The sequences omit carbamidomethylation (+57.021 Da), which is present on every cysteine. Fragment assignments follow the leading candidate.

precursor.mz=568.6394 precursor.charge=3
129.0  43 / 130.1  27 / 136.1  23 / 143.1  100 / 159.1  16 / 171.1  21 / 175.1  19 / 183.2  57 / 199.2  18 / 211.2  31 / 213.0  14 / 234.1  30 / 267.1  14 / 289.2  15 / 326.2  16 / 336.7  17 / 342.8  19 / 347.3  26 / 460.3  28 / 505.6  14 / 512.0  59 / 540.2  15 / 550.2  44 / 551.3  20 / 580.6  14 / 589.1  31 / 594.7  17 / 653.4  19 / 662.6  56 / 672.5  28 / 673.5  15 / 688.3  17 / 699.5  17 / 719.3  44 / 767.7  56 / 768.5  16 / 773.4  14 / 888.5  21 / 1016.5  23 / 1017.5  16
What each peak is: 234.1: y2+ | 347.3: y3+ | 460.3: y4+ | 336.7: y6++ | 773.4: y7+ | 888.5: y8+ | 1016.5: y9+ | 589.1: y10++ | 662.6: y11++ | 719.3: y12++ | 767.7: y13++ | 512.0: y13+++ | 171.1: b2+ | 688.3: b6+ | 129.0: y1-H2O+ | 653.4: y11-H2O++ | 143.1: a2+ | 1017.5: y9+ 13C
Candidate peptides: {"GLPLFCKDTPDILSK": 0.99}
Precursor error: -0.0 ppm
Cleavages seen: 11 of 14

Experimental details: The sample is from Arabidopsis thaliana. The study asks how CLE45 peptide signalling through the receptor kinase BAM3 regulates its downstream effector MAKR5 in Arabidopsis vascular development. MAKR5-GFP was immunoprecipitated from wild-type or bam3-2 backgrounds after mock or CLE45 treatment in three experiments (roots, seedlings, VISUAL-assay cotyledons). Interactors and MAKR5 phosphorylation were analysed by LC-MS/MS. The sample: treatment: mock; material: seedlings; time: 2 h treatment; extract: anti-GFP immunoprecipitate, MAKR5 gel band 60-100 kDa. Protease used: trypsin. Recorded on Orbitrap Fusion. The fragment scans are low resolution (about ±0.5 m/z).